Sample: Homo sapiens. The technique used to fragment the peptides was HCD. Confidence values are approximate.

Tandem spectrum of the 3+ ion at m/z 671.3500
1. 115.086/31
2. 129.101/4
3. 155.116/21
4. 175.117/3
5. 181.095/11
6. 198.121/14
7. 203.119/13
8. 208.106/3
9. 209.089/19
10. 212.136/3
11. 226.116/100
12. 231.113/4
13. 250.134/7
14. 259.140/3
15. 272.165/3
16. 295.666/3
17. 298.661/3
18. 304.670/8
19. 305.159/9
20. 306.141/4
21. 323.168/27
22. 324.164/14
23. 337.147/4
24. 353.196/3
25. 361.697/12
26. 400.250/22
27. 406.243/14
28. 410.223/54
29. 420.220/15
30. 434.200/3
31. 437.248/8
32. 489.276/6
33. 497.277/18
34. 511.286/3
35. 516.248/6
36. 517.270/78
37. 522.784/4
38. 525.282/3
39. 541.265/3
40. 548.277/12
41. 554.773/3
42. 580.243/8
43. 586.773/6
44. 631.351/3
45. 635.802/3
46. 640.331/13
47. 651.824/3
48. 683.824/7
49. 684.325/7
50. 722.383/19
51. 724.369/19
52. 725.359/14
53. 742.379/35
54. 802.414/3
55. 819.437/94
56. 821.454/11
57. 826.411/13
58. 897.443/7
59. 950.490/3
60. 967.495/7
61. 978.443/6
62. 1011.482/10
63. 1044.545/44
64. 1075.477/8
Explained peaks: 175.12 [y(1)], 198.12 [a(2)], 208.11 [b(2)-18], 209.09 [b(2)-17], 226.12 [b(2)], 272.17 [y(2)], 305.16 [b(3)-18], 306.14 [b(3)-17], 323.17 [b(3)], 361.70 [y(6)^2], 410.22 [y(7)^2], 420.22 [b(4)], 489.28 [a(5)], 497.28 [y(4)], 517.27 [b(5)], 548.28 [internal PPQPQ], 722.38 [y(6)], 724.37 [b(7)-18], 725.36 [b(7)-17], 742.38 [b(7)], 802.41 [y(7)-17], 819.44 [y(7)], 967.50 [b(9)], 1044.55 [y(9)]
Best hit: QPPPPPQPQPQPPQPQPR via the M+1 peak, high
Monoisotopic mass: 2010.0435 Da
Explained intensity: 66%
Protein match: Myocyte-specific enhancer factor 2A (MEF2A, Q02078)
Position in protein: 430-447
Species: Homo sapiens
Stretches of unproven order: Q1-P2, P6-Q7, P8-Q9, P10-Q11, P13-Q14, P15-Q16